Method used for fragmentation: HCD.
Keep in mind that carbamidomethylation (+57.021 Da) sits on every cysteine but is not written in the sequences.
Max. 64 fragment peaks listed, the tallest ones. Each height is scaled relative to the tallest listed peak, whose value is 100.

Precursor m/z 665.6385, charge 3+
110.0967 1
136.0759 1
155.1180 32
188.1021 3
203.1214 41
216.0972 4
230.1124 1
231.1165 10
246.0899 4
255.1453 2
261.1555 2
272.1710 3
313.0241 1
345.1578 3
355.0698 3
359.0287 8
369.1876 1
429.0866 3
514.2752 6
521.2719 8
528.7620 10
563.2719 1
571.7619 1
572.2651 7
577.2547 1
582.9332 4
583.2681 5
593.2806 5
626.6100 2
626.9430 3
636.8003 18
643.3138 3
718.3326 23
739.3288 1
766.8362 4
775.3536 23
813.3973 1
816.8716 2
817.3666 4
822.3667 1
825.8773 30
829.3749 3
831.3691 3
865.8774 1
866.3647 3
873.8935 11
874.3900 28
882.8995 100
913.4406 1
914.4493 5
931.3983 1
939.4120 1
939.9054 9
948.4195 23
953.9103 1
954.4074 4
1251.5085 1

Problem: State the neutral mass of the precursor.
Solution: Multiplying (m/z − 1.00728) by 3 gives a neutral mass of 1993.894 Da.

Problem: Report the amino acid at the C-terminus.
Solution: R (arginine).

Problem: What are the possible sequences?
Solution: VMNTNYSEARGEEQNPR
Certainty: 99%

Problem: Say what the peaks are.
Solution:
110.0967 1 ?
136.0759 1 immonium Y
155.1180 32 ?
188.1021 3 internal NT-CO
203.1214 41 a2
216.0972 4 internal NT
230.1124 1 ?
231.1165 10 b2
246.0899 4 internal MN
255.1453 2 y2-NH3
261.1555 2 ?
272.1710 3 y2
313.0241 1 ?
345.1578 3 b3
355.0698 3 ?
359.0287 8 ?
369.1876 1 y3-NH3
429.0866 3 ?
514.2752 6 y4
521.2719 8 ?
528.7620 10 y9 2+
563.2719 1 ?
571.7619 1 ?
572.2651 7 ?
577.2547 1 ?
582.9332 4 ?
583.2681 5 ?
593.2806 5 y10 2+
626.6100 2 ?
626.9430 3 ?
636.8003 18 y11 2+
643.3138 3 y5
718.3326 23 y12 2+
739.3288 1 ?
766.8362 4 y13-NH3 2+
775.3536 23 y13 2+
813.3973 1 ?
816.8716 2 y14-H2O 2+
817.3666 4 y14-NH3 2+
822.3667 1 ?
825.8773 30 y14 2+
829.3749 3 y7
831.3691 3 ?
865.8774 1 ?
866.3647 3 ?
873.8935 11 y15-H2O 2+
874.3900 28 y15-NH3 2+
882.8995 100 y15 2+
913.4406 1 ?
914.4493 5 ?
931.3983 1 ?
939.4120 1 y16-H2O 2+
939.9054 9 y16-NH3 2+
948.4195 23 y16 2+
953.9103 1 ?
954.4074 4 ?
1251.5085 1 ?